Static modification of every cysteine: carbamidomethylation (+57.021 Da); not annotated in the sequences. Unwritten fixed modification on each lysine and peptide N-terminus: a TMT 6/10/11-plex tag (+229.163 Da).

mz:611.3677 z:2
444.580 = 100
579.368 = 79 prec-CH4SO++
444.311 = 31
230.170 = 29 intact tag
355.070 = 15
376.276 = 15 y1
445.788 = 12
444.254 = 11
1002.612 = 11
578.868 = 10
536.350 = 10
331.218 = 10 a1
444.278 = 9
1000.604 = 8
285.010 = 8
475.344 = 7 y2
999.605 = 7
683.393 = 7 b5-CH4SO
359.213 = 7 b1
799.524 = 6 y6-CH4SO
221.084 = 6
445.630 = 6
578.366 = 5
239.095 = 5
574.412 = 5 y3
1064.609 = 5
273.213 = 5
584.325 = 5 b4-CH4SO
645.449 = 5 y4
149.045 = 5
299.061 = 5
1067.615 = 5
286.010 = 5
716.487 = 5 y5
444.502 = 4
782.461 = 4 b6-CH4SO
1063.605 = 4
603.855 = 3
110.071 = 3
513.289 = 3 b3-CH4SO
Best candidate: EM[Oxidation]AAVVK (90%)
Chemical formula: C48[13C]8H98N10[15N]2O15S
Calculated mass: 1220.7204 Da
Bonds covered: 6 of 6
Protein: Aspartate aminotransferase, mitochondrial (Got2, P00507)
Residues: 228-234
Species: Rattus norvegicus

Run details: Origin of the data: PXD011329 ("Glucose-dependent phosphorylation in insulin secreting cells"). Sample from Rattus norvegicus. The study asks how glucose stimulation changes protein phosphorylation and kinase activity over time in insulin-secreting rat beta-cells. INS-1E cells were exposed to high glucose (16.7 mM) or kept at low glucose (2.5 mM) for 5, 30 and 60 min. Samples were TMT10plex-multiplexed, so each run holds several conditions, and both phospho-enriched and non-enriched fractions were analysed. Conditions of this sample: strain: INS-1E; material: cell lysate; medium: Krebs-Ringer bicarbonate HEPES buffer; multiplexed conditions: high glucose 16.7 mM and low glucose 2.5 mM at 5, 30 and 60 min. The proteins were cleaved with trypsin. The mass spectrometer used for acquisition was LTQ Orbitrap Elite.